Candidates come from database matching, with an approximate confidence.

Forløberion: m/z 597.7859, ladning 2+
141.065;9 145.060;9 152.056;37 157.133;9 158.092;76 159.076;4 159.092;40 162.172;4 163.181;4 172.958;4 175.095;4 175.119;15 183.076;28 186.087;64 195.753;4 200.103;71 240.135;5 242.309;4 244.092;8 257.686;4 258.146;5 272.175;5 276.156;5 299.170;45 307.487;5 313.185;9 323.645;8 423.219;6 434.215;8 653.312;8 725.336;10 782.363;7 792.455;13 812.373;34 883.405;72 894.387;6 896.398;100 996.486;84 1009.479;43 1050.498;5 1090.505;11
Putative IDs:
- NAINEETFEK | confident
Modifications: none
Calculated mass: 1193.5564 Da
Mass error: +0.7 ppm
Bond coverage: 6 of 9
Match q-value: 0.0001
From protein: Translation initiation factor eIF2B subunit epsilon (eif-2bepsilon, Q18994)
Protein positions: 421-430
Observed mass: 1193.557 Da
Residues the ladder does not order: N1-A2, E6-T7, E9-K10
Peak labels:
158.09 → a2
186.09 → b2
244.09 → int(NE)
258.15 → y2-H2O
276.16 → y2
299.17 → b3
423.22 → y3
653.31 → y5
782.36 → y6
896.40 → y7
1009.48 → y8

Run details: The origin of the sample is Caenorhabditis elegans. The sample: material: whole worm lysate, RNA bait pulldown; time: gravid adult; medium: NGM plates with E. coli HB101. Digestion: trypsin. The measurements were made on Q Exactive. The peak lists were processed by MaxQuant, which moves fragments of known charge to their 1+ m/z.